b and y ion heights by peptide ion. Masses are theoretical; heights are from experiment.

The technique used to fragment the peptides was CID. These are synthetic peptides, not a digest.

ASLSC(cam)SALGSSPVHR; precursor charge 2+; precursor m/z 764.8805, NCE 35
312.178	70	y(2)
359.193	20	b(4)
370.196	20	y(7)^2
411.246	20	y(3)
426.738	20	y(8)^2
505.773	20	y(10)^2
508.299	330	y(4)
519.223	50	b(5)
585.788	90	y(11)^2
595.331	280	y(5)
606.255	20	b(6)
629.304	190	y(12)^2
677.292	90	b(7)
677.825	30	b(14)^2
682.363	250	y(6)
685.846	140	y(13)^2
729.362	80	y(14)^2
739.385	999	y(7)
790.376	50	b(8)
847.398	40	b(9)
852.469	430	y(8)
923.506	180	y(9)
934.430	30	b(10)
1010.538	220	y(10)
1021.462	30	b(11)
1170.568	120	y(11)
1217.583	30	b(13)
1257.600	60	y(12)
1354.642	130	b(14)

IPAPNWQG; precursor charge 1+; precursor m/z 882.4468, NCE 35
390.177	100	y(3)
493.277	60	b(5)
504.220	30	y(4)
601.273	999	y(5)
672.310	270	y(6)
679.356	210	b(6)
769.363	340	y(7)
807.415	320	b(7)

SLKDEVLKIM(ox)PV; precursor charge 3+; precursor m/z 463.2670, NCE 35
215.139	143	y(2)
587.331	999	b(10)^2
603.353	95	y(5)
672.356	48	b(6)

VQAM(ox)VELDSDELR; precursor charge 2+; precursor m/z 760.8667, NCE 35
228.134	80	b(2)
288.203	70	y(2)
299.171	90	b(3)
417.246	90	y(3)
446.207	110	b(4)
532.273	100	y(4)
545.275	170	b(5)
611.785	40	y(10)^2
619.305	330	y(5)
647.303	280	y(11)^2
674.318	150	b(6)
711.332	170	y(12)^2
734.332	589	y(6)
787.402	150	b(7)
847.416	529	y(7)
902.429	140	b(8)
976.458	999	y(8)
989.461	30	b(9)
1075.527	549	y(9)
1104.488	50	b(10)
1222.562	250	y(10)
1233.530	40	b(11)
1293.599	959	y(11)
1346.614	60	b(12)

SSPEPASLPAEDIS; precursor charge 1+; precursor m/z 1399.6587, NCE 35
463.203	10	y(4)
498.219	80	b(5)
534.241	40	y(5)
569.257	20	b(6)
631.293	729	y(6)
744.377	120	y(7)
769.373	210	b(8)
831.409	50	y(8)
866.425	30	b(9)
937.463	60	b(10)
999.499	619	y(10)
1066.505	200	b(11)
1128.542	30	y(11)
1181.532	200	b(12)
1225.595	999	y(12)
1294.616	829	b(13)
1312.627	30	y(13)